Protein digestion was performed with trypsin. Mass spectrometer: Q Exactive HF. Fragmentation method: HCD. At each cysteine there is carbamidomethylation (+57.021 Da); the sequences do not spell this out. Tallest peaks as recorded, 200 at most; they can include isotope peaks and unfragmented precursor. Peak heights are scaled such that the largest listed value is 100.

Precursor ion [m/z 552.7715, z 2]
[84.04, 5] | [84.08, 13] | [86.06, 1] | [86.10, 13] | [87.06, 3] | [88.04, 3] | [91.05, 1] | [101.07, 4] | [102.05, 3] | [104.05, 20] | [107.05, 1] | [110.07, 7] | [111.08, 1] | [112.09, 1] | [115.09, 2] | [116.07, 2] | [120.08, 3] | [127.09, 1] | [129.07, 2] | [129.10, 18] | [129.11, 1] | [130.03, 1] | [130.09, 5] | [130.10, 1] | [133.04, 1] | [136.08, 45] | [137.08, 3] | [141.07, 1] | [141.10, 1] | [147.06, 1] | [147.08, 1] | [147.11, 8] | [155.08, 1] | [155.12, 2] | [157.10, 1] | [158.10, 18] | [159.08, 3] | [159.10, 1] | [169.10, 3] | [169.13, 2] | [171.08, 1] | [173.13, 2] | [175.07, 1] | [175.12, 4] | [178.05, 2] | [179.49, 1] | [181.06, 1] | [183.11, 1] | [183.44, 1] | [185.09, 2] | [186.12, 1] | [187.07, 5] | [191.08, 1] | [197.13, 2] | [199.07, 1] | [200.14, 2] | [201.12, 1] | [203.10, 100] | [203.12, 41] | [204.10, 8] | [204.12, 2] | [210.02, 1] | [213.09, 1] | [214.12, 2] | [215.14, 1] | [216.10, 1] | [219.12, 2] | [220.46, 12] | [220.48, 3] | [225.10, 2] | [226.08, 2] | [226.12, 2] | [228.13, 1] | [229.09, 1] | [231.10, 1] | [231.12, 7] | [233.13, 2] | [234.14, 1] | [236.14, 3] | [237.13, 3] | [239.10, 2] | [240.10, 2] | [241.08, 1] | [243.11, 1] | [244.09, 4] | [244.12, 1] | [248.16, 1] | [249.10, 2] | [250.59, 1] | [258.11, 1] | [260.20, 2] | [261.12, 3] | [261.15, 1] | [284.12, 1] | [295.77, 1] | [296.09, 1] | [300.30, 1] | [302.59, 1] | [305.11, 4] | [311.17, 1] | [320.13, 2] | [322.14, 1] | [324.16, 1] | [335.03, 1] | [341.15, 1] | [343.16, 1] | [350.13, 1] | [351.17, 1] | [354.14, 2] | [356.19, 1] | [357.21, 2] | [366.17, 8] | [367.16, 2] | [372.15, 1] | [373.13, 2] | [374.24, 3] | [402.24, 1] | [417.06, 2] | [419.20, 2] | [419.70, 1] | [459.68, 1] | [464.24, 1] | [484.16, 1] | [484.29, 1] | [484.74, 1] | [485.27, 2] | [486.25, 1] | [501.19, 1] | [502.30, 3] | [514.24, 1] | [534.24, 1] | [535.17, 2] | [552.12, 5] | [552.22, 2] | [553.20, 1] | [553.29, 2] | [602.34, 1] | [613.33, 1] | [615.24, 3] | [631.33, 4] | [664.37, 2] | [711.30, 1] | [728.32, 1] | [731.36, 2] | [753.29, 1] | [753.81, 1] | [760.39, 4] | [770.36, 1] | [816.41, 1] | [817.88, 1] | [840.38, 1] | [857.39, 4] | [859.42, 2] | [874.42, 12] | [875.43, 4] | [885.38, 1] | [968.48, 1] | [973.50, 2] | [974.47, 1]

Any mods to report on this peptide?
No modifications to list.

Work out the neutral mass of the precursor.
1103.528 Da, which is the difference m/z − 1.00728 multiplied by 2.

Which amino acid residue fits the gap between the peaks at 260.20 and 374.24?
Spacing 114.04 -> asparagine (N), residue mass 114.04.

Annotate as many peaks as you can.
84.04 is immonium E-H2O; 84.08 is immonium K-NH3; 86.10 is immonium L/I; 87.06 is immonium N; 101.07 is immonium Q; 102.05 is immonium E; 104.05 is immonium M; 129.10 is y1-H2O; 130.09 is y1-NH3; 147.11 is y1; 203.12 is a2; 204.12 is a2 M+1; 231.12 is b2; 260.20 is y2; 343.16 is int VNE; 356.19 is int QNI; 357.21 is y3-NH3; 372.15 is int EQN; 373.13 is int NEE; 374.24 is y3; 484.29 is y4-H2O; 485.27 is y4-NH3; 501.19 is int NEEQ; 502.30 is y4; 613.33 is y5-H2O; 631.33 is y5; 760.39 is y6; 857.39 is y7-NH3; 874.42 is y7; 875.43 is y7 M+1; 973.50 is y8

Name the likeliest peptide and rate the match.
{"MVNEEQNIK": "99%"}

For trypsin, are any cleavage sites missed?
No.

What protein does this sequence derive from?
HECT-type E3 ubiquitin transferase (PF3D7_0826100, Q8IB94), residues 4627 to 4635.

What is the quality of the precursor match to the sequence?
Theoretical m/z 552.7713; mass error +0.3 ppm.

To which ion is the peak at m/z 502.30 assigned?
Ion y4 is the peak at m/z 502.30: the last 4 residues (QNIK), charge 1+.